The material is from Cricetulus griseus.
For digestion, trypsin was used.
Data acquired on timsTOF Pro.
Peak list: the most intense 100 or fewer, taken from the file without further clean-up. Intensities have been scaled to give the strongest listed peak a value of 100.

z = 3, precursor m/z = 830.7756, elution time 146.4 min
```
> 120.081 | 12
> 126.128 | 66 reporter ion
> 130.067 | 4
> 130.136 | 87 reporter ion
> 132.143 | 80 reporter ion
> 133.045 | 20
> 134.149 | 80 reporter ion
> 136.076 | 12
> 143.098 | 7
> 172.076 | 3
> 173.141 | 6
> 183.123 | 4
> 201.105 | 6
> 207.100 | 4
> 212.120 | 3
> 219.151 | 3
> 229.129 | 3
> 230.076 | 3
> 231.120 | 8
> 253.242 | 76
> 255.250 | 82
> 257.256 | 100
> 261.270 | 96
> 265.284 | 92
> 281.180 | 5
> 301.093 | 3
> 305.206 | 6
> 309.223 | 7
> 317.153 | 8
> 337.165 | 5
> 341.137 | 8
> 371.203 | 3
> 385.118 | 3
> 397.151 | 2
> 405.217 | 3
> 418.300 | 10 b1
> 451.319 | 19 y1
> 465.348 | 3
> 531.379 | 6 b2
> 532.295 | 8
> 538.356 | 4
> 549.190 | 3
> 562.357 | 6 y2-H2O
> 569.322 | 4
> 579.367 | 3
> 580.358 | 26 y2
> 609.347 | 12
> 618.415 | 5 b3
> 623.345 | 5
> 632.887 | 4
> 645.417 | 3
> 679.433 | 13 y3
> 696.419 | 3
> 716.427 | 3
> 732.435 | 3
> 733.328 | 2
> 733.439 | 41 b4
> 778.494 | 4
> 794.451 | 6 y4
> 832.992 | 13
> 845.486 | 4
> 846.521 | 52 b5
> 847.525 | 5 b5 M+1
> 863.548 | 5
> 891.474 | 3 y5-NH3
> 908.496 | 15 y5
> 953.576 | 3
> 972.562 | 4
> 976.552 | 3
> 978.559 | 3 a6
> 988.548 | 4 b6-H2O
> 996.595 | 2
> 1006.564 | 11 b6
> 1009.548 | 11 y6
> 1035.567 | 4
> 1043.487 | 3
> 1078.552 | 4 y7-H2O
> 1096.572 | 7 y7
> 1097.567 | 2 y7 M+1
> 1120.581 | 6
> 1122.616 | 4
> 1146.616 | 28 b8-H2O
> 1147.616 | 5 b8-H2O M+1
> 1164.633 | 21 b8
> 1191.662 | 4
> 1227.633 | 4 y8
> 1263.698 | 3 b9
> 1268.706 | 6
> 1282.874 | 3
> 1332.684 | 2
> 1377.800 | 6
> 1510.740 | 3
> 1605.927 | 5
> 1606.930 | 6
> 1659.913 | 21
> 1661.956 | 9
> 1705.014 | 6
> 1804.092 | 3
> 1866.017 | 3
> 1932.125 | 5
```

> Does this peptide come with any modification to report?
Yes, namely a TMTpro tag on the N-terminus, carbamidomethylation on C6 and a TMTpro tag on K17.

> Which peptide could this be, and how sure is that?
{"(tmtpro)-LLSDLC(cam)GTVMSTNDVEK(tmtpro)": "very strong"}

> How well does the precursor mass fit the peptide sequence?
That is an error of +1.9 ppm, since the calculated m/z is 830.7740.

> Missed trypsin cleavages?
Missed cleavages: none.